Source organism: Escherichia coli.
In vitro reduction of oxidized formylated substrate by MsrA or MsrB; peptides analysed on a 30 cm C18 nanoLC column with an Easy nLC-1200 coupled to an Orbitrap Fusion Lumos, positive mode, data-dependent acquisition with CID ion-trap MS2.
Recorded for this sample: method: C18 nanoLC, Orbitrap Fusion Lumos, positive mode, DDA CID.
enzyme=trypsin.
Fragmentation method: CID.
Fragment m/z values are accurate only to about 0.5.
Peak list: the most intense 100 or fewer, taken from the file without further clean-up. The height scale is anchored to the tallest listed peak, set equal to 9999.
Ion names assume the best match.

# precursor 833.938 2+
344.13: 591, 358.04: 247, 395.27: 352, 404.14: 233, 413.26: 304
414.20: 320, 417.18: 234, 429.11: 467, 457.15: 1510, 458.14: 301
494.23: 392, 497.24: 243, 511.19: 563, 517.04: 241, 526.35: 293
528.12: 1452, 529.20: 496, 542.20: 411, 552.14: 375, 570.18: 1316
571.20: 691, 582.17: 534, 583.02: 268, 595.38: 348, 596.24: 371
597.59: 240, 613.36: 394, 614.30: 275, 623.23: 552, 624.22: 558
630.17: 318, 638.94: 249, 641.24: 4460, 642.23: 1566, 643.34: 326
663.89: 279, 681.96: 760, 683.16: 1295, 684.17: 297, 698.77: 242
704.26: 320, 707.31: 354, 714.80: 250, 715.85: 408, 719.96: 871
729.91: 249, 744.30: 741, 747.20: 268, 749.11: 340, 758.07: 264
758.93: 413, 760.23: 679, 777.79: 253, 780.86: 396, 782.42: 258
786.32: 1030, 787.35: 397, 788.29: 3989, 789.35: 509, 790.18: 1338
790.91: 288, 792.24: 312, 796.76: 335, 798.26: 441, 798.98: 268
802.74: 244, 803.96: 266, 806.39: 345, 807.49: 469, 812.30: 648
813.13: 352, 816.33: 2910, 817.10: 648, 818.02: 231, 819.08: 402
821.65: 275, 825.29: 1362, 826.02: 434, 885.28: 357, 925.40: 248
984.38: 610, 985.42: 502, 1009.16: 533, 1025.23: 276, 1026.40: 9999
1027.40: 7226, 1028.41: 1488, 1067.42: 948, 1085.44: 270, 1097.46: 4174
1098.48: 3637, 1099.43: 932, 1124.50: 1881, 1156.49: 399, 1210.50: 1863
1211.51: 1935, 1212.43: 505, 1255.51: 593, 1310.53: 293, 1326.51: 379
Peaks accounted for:
- 511.19: y4
- 582.17: y5 +A
- 683.16: y6 +T
- 1026.40: y9 +PFV
- 1097.46: y10 +A
- 1210.50: y11 +L
- 719.96: y13^2 +EV
- 358.04: b3 +IDE
- 457.15: b4 +V
- 570.18: b5 +L
- 641.24: b6 +A
- 885.28: b8 +PF
- 984.38: b9 +V
- 1085.44: b10 +T
- 1156.49: b11 +A
- 552.14: b5-H2O
- 623.23: b6-H2O
- 1067.42: b10-H2O
- 429.11: a4
- 542.20: a5
- 458.14: b4+i
- 583.02: y5+i
- 642.23: b6+i
- 684.17: y6+i
- 1027.40: y9+i
- 1098.48: y10+i
Possible sequences:
1. IDEVLAPFVTASYNK: near certain, 99%
Molecular formula: C77H119N17O24; Monoisotopic mass: 1665.8614 Da; Intensity explained: 51%; Bonds covered: 9 of 14; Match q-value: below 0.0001; Protein match: Anaerobic ribonucleoside-triphosphate reductase (nrdD, P28903); Location: 228-242; Species: Escherichia coli; Neutral mass: 1665.861 Da; Residues the ladder does not order: I1-D2, P7-F8, S12-K15